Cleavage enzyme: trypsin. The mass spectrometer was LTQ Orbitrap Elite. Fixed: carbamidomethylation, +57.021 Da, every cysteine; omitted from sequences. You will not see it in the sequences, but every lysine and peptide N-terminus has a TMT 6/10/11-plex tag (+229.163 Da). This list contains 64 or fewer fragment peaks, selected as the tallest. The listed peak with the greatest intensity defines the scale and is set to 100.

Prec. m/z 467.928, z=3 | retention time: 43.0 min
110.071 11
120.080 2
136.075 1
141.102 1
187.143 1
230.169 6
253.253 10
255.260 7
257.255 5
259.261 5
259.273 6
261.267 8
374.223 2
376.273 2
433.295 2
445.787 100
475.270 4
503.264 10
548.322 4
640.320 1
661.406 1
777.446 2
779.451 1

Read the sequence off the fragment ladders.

The precursor, m/z 467.928 with charge state 3+, has neutral mass 1400.762 Da.

Series: y; read from: C-terminus; start: water plus a proton (19.018):
y1 376.273: +357.255 = K(+229.16)
y2 433.295: +57.022 = G
y3 548.322: +115.027 = D
y4 661.406: +113.084 = L/I
From the end of the y ladder to the whole peptide (MH+): 740.36 = an unread stretch

b ions read from the N-terminal end; the starting point is a proton (1.007):
b2 374.223: +373.216 = possibly G + S, after taking off the terminal +229.16
b3 503.264: +129.041 = E
b4 640.320: +137.056 = H

The complement of y 661.406 lies 101.05 from b 640.320: T

From these steps alone: (373.216 Da)EHTLDGK. Leu and Ile weigh the same, so both are written L.

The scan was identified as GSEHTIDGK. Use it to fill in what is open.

373.216 Da is (tmt)-GS, whose residues add up to 373.216.
Whole peptide: calculated 1400.767 Da, measured 1400.762.

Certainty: 0.99
Identified fragments:
110.071 → immonium H
230.169 → intact tag
374.223 → b2
376.273 → y1
433.295 → y2
475.270 → a3
503.264 → b3
548.322 → y3
640.320 → b4
661.406 → y4